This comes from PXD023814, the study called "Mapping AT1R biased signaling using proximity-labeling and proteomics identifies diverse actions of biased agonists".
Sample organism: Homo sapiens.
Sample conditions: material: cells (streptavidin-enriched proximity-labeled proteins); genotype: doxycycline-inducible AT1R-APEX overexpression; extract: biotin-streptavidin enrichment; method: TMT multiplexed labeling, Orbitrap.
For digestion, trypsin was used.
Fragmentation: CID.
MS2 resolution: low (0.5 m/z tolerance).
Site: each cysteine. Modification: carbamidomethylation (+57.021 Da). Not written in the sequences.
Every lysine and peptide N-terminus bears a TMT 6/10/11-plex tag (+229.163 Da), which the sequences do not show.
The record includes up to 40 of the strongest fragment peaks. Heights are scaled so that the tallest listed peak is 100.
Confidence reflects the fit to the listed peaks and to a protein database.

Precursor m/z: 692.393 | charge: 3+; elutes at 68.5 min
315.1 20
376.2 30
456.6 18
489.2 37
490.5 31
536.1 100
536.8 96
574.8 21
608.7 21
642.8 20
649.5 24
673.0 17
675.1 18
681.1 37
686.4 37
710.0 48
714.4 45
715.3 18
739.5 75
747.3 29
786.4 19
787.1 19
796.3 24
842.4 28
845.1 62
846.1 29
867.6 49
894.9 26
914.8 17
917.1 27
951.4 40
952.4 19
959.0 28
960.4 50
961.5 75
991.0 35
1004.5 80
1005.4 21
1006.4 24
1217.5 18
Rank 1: LICSRPDSGLVFNVLR - 99%
Elemental formula: C89[13C]4H156N25[15N]O25S | Bonds covered: 6 of 15 | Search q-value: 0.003 | Protein match: Semaphorin-4D (SEMA4D, Q92854) | Location: 279-294 | Organism: Homo sapiens
Fragment assignments: {"a1": 315.1, "b7(2+)": 536.1, "y11(2+) or b9(2+)": 608.7, "precursor-18(3+)": 686.4, "b11(2+)": 714.4, "y6": 747.3, "y7-18 or b5-17": 842.4, "b13(2+)": 845.1, "b14(2+)": 894.9, "b15(2+)": 951.4, "y9": 1004.5, "y9 13C": 1005.4}